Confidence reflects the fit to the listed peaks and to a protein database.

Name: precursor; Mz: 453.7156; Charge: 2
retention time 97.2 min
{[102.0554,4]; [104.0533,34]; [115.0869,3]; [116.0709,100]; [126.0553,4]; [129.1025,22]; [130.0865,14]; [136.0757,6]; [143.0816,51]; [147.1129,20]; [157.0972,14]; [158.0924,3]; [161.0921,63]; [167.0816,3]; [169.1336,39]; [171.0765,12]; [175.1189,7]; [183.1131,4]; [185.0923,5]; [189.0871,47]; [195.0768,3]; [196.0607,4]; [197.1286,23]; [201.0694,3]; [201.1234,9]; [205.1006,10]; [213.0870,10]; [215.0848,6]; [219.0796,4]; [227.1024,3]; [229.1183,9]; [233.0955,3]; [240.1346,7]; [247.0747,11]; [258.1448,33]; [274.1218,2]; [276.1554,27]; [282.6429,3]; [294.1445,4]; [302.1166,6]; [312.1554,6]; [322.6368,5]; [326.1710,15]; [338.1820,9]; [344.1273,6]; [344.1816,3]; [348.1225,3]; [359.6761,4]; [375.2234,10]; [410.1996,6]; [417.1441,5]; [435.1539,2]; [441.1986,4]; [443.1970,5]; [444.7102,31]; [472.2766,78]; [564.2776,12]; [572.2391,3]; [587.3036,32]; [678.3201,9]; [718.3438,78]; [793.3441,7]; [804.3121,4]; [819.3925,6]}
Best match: STMDPVEK
Estimated confidence: 99%
PTMs: none; Molecular formula: C37H63N9O15S; Monoisotopic mass: 905.4164 Da; Intensity explained: 72%; Backbone bonds with an ion: 7 of 7; Precursor neutral mass: 905.417 Da
Fragment ions: 147.1129 [y1] | 276.1554 [y2] | 375.2234 [y3] | 472.2766 [y4] | 587.3036 [y5] | 718.3438 [y6] | 359.6761 [y6^2] | 819.3925 [y7] | 410.1996 [y7^2] | 189.0871 [b2] | 435.1539 [b4] | 129.1025 [y1-H2O] | 130.0865 [y1-NH3] | 258.1448 [y2-H2O] | 171.0765 [b2-H2O] | 302.1166 [b3-H2O] | 417.1441 [b4-H2O] | 161.0921 [a2] | 444.7102 [p-H2O^2] | 169.1336 [internal PV-CO] | 185.0923 [internal DP-CO] | 197.1286 [internal PV] | 201.1234 [internal VE-CO] | 205.1006 [internal TM-CO] | 213.0870 [internal DP] | 215.0848 [internal TM-H2O] | 219.0796 [internal MD-CO] | 229.1183 [internal VE] | 233.0955 [internal TM] | 247.0747 [internal MD] | 312.1554 [internal DPV] | 326.1710 [internal PVE] | 344.1273 [internal MDP] | 348.1225 [internal TMD] | 441.1986 [internal DPVE] | 443.1970 [internal MDPV] | 102.0554 [Imm-E] | 104.0533 [Imm-M]

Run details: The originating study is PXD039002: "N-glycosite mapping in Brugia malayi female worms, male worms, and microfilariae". The biological material was derived from Brugia malayi. Sample details: material: whole worms; time: adult male; treatment: PNGase F deglycosylation in 18O water; extract: total tryptic peptides (no enrichment). Protein digestion was performed with trypsin. Tandem mass spectra were obtained on Q Exactive.